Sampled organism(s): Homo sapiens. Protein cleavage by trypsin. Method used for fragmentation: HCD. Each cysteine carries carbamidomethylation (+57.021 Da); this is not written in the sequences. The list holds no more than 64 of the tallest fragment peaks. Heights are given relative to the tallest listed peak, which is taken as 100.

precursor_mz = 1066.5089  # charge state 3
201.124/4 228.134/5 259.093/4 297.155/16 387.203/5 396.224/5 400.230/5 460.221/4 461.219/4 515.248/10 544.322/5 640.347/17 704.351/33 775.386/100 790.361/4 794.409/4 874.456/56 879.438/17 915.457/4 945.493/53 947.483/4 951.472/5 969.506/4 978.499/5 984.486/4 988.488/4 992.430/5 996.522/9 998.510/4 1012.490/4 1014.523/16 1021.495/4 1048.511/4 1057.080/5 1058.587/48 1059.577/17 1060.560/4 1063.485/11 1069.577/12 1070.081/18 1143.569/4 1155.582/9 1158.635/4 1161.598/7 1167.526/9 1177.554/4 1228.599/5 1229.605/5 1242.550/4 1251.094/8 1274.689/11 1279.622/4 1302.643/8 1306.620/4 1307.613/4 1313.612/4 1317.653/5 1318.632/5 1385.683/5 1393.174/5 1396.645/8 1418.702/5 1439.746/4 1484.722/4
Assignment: LLCGPVSTSVFLEDCSDCVLAVACQQLR 90%
PTMs: only the fixed ones | Mass error: +0.7 ppm | Organism: Homo sapiens | Observed mass: 3196.505 Da
Peak labels:
* 544.322 = y(4)
* 704.351 = y(5) +C
* 775.386 = y(6) +A
* 874.456 = y(7) +V
* 945.493 = y(8) +A
* 1058.587 = y(9) +L
* 1317.653 = y(11) +CV
* 387.203 = b(3) +LLC
* 640.347 = b(6) +GPV
* 915.457 = b(9) +STS
* 1014.523 = b(10) +V
* 1161.598 = b(11) +F
* 1274.689 = b(12) +L
* 996.522 = b(10)-18
* 1143.569 = b(11)-18